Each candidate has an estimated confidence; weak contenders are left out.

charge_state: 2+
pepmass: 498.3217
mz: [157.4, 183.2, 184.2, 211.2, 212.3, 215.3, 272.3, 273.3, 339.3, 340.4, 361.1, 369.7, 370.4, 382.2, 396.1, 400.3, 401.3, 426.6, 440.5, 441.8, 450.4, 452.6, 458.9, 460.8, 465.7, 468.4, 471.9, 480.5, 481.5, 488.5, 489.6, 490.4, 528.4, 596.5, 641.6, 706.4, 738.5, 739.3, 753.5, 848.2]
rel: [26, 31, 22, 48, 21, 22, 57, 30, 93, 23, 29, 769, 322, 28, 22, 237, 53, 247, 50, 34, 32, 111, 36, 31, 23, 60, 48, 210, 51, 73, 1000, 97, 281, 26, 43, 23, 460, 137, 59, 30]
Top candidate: GSLPLKKPR (0.99)
PTMs: none
Calculated mass: 994.6287 Da
Explained intensity: 69%
Backbone bonds with an ion: 6 of 8
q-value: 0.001
From protein: beta-glucosidase (M408DRAFT_18815, A0A0C3BQT7)
Residues: 380-388
Order taken from the database: G1-S2, P8-R9
Peak annotations: {"272.3": "y2", "369.7": "y6^2", "382.2": "y3-H2O", "400.3": "y3", "401.3": "y3 13C", "426.6": "y7^2", "450.4": "b5-H2O", "468.4": "b5", "489.6": "precursor-H2O^2", "528.4": "y4", "596.5": "b6", "641.6": "y5", "738.5": "y6", "739.3": "y6 13C"}

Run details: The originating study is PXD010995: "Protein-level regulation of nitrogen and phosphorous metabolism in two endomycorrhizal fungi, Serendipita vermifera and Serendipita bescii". Source organism: Serendipita vermifera MAFF 305830. The sample: method: 2D LC-MS/MS, LTQ Orbitrap. The digestion used trypsin. The fragment scans are low resolution (about ±0.5 m/z).